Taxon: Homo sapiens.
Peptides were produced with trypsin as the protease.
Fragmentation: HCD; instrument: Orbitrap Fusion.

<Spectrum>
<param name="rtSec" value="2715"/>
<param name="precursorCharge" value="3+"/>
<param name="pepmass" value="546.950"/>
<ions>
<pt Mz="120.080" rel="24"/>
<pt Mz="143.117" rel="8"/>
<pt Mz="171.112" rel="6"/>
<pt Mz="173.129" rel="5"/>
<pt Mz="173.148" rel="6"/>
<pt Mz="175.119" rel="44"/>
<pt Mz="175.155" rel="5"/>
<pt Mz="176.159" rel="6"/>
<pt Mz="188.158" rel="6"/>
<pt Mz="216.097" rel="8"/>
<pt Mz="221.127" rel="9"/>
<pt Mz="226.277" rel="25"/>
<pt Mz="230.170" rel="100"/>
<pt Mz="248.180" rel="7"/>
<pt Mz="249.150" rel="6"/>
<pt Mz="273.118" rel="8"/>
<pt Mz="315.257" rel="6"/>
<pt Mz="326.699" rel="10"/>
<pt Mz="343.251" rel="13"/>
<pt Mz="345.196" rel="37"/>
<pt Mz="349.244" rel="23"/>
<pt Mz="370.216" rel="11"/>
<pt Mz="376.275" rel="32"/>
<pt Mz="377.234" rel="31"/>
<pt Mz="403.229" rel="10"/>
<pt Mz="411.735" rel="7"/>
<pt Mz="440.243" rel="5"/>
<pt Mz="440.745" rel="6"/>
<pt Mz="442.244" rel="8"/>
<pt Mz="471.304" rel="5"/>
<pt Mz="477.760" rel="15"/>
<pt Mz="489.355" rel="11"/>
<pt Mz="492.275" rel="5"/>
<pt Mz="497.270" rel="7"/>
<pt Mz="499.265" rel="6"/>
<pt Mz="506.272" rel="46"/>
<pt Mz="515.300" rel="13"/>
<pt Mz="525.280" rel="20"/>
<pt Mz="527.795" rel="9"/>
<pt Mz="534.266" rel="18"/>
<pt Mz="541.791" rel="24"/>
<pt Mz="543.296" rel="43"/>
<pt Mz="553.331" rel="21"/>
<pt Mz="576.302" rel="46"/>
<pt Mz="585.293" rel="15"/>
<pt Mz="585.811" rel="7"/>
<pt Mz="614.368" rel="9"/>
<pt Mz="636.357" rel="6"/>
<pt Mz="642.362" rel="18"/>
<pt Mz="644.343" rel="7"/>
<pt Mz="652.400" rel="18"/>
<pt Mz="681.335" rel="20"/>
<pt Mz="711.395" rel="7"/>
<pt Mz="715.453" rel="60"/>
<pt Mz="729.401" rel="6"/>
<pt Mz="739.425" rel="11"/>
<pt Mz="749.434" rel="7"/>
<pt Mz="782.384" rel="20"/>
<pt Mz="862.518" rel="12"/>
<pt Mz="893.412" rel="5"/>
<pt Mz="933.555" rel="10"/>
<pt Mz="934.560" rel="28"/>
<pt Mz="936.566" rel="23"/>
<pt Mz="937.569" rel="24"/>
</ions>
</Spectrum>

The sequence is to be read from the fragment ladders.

The precursor appears at m/z 546.950 with charge 3+; its neutral mass is 1637.828 Da.

The y ions, taken from the C-terminus, build up from water plus a proton (19.018):
y1 175.119: +156.101 = R
y3 403.229: +228.110 = possibly D + L/I, or E + V, or M + P (order not shown)
y4 534.266: +131.037 = M
y5 681.335: +147.069 = F
y6 782.384: +101.049 = T
Step from the final y ion to the whole peptide (MH+): 856.45 = residues left unassigned

The b-ion series, read from the N-terminus, with a start of 1.007 (one proton):
b1 345.196: +344.189 = D with the terminal +229.16
b2 442.244: +97.048 = P
b3 543.296: +101.052 = T
b4 642.362: +99.066 = V
b5 729.401: +87.039 = S

From b 729.401, y 782.384 and the neutral mass: 128.06 = Q

What the steps support is [+229.1629]-DPTVSQTFM[228.110]R; they leave the rest open.

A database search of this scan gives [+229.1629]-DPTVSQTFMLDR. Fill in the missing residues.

The gap of 228.110 is LD, calculated 228.111.
The peptide's calculated mass is 1637.829 Da.

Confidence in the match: very strong, 99%
Explained peaks: y1 (175.12), y3 (403.23), y4 (534.27), y5 (681.34), y6 (782.38), b1 (345.20), b2 (442.24), b3 (543.30), b4 (642.36), b5 (729.40), y2-NH3 (273.12), y7-NH3 (893.41), b3-H2O (525.28), b5-H2O (711.40), a3 (515.30), a4 (614.37), F immonium (120.08), tag ion (230.17)